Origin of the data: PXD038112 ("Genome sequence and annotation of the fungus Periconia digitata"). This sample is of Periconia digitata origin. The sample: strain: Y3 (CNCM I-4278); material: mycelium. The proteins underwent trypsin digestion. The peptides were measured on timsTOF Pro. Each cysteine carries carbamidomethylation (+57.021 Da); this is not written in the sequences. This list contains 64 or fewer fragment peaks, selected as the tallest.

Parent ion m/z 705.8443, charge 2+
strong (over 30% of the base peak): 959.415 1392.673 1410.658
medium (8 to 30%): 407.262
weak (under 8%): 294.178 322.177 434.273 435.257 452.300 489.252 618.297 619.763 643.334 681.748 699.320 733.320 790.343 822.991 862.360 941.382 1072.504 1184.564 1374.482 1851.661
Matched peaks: 489.252 = y3 +WQR, 618.297 = y4 +E, 733.320 = y5 +D, 862.360 = y6 +E, 959.415 = y7 +P, 1072.504 = y8 +L, 322.177 = b3-17, 434.273 = b4-18, 435.257 = b4-17
Best hit: QPLLPEDEWQR
Confidence in the match: almost certain, 99%
Competing matches: nothing close
Mods: none | Calculated mass: 1409.6939 Da | Error: -14.1 ppm | Share of listed intensity explained: 32% | From protein: Eukaryotic translation initiation factor 3 subunit H (PDIGIT_LOCUS1080, A0A9W4U2Z4) | Location: 310-320 | Protein's organism: Periconia digitata | Stretches of unproven order: Q1-L3, W9-R11